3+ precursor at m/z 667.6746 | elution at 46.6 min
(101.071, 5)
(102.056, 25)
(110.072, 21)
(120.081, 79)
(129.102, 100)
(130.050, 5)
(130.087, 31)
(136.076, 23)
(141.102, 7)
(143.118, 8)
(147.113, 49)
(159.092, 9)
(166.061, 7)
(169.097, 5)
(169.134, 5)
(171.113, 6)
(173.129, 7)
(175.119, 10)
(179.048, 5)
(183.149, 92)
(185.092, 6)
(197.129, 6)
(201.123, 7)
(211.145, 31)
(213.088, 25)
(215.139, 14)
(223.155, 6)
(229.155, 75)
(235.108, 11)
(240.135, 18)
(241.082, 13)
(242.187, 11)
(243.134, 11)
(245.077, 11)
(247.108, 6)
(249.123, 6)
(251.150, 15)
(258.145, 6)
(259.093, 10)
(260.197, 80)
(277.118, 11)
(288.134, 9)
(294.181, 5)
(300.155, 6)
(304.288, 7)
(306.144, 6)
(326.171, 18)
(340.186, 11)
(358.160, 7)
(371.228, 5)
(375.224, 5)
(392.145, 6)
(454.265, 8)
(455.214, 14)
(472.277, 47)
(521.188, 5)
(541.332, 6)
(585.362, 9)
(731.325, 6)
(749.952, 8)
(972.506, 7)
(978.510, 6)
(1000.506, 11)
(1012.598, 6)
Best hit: PLEDFEEEGLEKIPDLK, probability 0.99
Modified residues: none; Formula: C90H141N19O32; Error: +1.5 ppm; Share of listed intensity explained: 73%; Cleavages seen: 10 of 16; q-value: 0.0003; Source protein: Uncharacterized protein (BOX15_Mlig012040g2, A0A267GB91); Location: 2-18; Taxon: Macrostomum lignano; Neutral mass: 2000.002 Da
Peak identities:
m/z 102.056: imm(E)
m/z 120.081: imm(F)
m/z 129.102: y1-H2O
m/z 130.087: y1-NH3
m/z 143.118: internal-GL-CO
m/z 147.113: y1
m/z 171.113: internal-GL
m/z 183.149: a2
m/z 185.092: internal-PD-CO
m/z 211.145: b2
m/z 213.088: internal-PD
m/z 215.139: internal-LE-CO
m/z 240.135: internal-EK-H2O
m/z 241.082: internal-EE-H2O
m/z 242.187: y2-H2O
m/z 243.134: internal-LE
m/z 245.077: internal-ED
m/z 249.123: internal-FE-CO
m/z 258.145: internal-EK
m/z 259.093: internal-EE
m/z 260.197: y2
m/z 277.118: internal-FE
m/z 300.155: internal-EGL
m/z 326.171: internal-IPD
m/z 340.186: b3
m/z 358.160: internal-LED
m/z 371.228: internal-LEK
m/z 375.224: y3
m/z 392.145: internal-EDF
m/z 454.265: y4-H2O
m/z 455.214: b4
m/z 472.277: y4
m/z 521.188: internal-EDFE
m/z 585.362: y5
m/z 731.325: b6
m/z 1012.598: y9

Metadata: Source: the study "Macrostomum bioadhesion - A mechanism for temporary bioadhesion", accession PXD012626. The origin of the sample is Macrostomum lignano. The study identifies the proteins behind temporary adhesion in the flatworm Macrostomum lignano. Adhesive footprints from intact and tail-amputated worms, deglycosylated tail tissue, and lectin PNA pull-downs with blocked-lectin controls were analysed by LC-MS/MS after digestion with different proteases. The sample: strain: DV1. The peptides come from proteins digested with trypsin. The instrument was Q Exactive, and the fragmentation method was HCD.